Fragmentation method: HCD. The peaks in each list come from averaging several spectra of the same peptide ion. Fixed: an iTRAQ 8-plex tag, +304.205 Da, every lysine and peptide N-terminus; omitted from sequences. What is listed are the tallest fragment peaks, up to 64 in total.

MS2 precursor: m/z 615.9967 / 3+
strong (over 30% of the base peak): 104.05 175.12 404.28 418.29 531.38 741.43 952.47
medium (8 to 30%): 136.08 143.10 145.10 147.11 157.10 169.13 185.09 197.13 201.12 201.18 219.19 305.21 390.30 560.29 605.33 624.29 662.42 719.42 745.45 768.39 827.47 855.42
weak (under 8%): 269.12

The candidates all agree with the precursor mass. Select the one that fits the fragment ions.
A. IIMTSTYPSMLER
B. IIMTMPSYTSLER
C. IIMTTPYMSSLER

Pick B, IIMTMPSYTSLER. Matched ions (b and y): 4 for A, 8 for B and 4 for C.

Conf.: very high, 99%
Labelled peaks:
104.05	imm(M)
136.08	imm(Y)
157.10	int PS-CO
175.12	y(1)
185.09	int PS
201.12	int SL
305.21	intact tag
390.30	a(1)
418.29	b(1)
531.38	b(2)
605.33	y(5)
662.42	b(3)
745.45	b(4)-H2O
768.39	y(6)
855.42	y(7)
952.47	y(8)